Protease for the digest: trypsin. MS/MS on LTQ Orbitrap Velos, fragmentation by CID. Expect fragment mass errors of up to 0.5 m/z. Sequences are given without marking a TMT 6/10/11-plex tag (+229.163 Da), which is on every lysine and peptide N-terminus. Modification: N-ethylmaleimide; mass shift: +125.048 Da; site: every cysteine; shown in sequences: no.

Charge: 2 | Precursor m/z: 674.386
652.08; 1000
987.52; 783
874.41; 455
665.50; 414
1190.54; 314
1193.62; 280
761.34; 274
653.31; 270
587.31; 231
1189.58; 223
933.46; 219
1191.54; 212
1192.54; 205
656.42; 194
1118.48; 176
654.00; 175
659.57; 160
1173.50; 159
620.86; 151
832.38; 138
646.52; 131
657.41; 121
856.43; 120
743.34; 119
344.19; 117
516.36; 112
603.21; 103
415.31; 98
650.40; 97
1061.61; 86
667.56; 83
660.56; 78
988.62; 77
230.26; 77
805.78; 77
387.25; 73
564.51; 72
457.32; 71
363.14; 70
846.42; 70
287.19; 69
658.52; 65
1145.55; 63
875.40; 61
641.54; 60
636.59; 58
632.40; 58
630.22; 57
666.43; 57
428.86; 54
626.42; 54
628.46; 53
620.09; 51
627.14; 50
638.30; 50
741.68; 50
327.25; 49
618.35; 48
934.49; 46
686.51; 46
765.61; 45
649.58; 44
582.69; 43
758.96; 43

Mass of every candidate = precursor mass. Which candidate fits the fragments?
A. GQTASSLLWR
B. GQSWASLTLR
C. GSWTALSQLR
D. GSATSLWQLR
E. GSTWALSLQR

Option: A; peptide: GQTASSLLWR. The b and y ions that match come to 11 for A, 8 for B, 4 for C, 3 for D and 4 for E.

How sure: 99%
Peak labels: b1 287.19 | y2-NH3 344.19 | a2 387.25 | b2 415.31 | b3 516.36 | b4 or y4 587.31 | y5-H2O or b5-H2O 656.42 | parent-H2O^2 665.50 | b6-H2O or y6-H2O 743.34 | y6 or b6 761.34 | y7 832.38 | a7 846.42 | b7-H2O 856.43 | b7 874.41 | b7 isotope 875.40 | y8 933.46 | y8 isotope 934.49 | b8 987.52 | b8 isotope 988.62 | y9 1061.61 | a9 1145.55 | b9 1173.50